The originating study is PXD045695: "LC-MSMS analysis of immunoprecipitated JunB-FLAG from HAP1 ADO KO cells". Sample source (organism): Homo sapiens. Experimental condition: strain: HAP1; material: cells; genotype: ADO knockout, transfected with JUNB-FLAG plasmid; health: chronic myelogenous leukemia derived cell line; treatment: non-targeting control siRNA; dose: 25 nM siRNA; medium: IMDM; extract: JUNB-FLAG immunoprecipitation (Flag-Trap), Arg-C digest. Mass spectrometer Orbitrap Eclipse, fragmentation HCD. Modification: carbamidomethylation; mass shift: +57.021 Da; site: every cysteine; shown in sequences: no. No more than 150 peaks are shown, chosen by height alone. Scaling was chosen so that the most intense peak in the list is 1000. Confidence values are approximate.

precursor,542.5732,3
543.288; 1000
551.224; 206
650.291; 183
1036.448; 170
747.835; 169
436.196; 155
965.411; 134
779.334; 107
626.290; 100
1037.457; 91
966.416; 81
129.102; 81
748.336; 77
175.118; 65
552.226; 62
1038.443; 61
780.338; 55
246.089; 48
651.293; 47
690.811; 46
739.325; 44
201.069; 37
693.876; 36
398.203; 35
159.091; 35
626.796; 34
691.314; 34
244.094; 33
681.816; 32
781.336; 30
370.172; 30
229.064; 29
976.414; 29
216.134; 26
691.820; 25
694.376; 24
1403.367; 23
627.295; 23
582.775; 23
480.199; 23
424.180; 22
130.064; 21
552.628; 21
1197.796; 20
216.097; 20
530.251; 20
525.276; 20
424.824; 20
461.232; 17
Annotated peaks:
m/z 175.12: y1
m/z 436.20: y3
m/z 551.22: y4
m/z 650.29: y5
m/z 779.33: y6
m/z 965.41: y7
m/z 1036.45: y8
m/z 582.78: y9++
m/z 626.29: y10++
m/z 690.81: y11++
m/z 747.84: y12++
m/z 246.09: b2
m/z 976.41: b8
m/z 739.33: y12-NH3++
m/z 229.06: b2-NH3
m/z 480.20: b8-NH3++
m/z 216.10: int. NE-CO
m/z 216.13: int. SK
m/z 244.09: int. NE
m/z 159.09: imm. W
m/z 552.23: y4 isotope
m/z 626.80: y10++ isotope
m/z 627.30: y10++ 2nd isotope
m/z 651.29: y5 isotope
m/z 691.31: y11++ isotope
m/z 691.82: y11++ 2nd isotope
m/z 748.34: y12++ isotope
m/z 780.34: y6 isotope
m/z 781.34: y6 2nd isotope
m/z 966.42: y7 isotope
m/z 1037.46: y8 isotope
Shortlist:
* MNESKAWEVDTCR (near certain, 99%)
Molecular formula: C66H104N20O24S2
Calculated mass: 1624.6974 Da
Error: +0.2 ppm
Bonds covered: 11 of 12
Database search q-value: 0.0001
From protein: Coatomer subunit alpha (COPA, P53621)
Protein positions: 234-246
Taxon: Homo sapiens
Precursor neutral mass: 1624.698 Da